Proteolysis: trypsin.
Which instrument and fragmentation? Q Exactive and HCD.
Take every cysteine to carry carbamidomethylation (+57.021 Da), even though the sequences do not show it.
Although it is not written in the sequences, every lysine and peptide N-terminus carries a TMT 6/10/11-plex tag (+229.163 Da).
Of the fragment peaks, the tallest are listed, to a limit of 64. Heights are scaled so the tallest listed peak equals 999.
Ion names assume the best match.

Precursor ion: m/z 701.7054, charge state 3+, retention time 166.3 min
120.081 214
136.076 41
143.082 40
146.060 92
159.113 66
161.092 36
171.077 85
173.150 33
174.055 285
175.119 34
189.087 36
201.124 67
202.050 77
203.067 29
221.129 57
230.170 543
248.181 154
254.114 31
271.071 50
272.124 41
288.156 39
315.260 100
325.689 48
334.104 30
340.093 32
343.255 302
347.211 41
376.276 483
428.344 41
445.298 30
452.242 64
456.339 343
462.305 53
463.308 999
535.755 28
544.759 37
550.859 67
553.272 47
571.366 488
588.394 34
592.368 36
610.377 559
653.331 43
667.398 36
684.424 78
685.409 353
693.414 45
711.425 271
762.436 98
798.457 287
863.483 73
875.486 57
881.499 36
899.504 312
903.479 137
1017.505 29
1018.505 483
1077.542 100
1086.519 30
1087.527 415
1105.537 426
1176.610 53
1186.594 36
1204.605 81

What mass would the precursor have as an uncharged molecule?
2102.094 Da = 3 × (m/z − 1.00728).

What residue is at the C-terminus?
K, that is, lysine.

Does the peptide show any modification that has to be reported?
Yes, namely dioxidation on W5.

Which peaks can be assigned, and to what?
120.081,immonium F
161.092,int. TS-CO
171.077,int. TS-H2O
189.087,int. TS
201.124,int. VT
203.067,int. DS
230.170,cleaved tag
288.156,int. SVT
315.260,a1
334.104,int. W[Dioxidation]D
343.255,b1
347.211,y4-H2O 2+
376.276,y1
428.344,a2
445.298,y2-H2O
456.339,b2
463.308,y2
571.366,b3
592.368,y3-H2O
610.377,y3
667.398,b4-H2O
685.409,b4
693.414,y4-H2O
711.425,y4
798.457,y5
875.486,a5
881.499,y6-H2O
899.504,y6
903.479,b5
1018.505,b6
1077.542,a7
1087.527,b7-H2O
1105.537,b7
1176.610,a8
1186.594,b8-H2O
1204.605,b8

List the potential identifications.
LLDNW[Dioxidation]DSVTSTFSK
Match confidence: high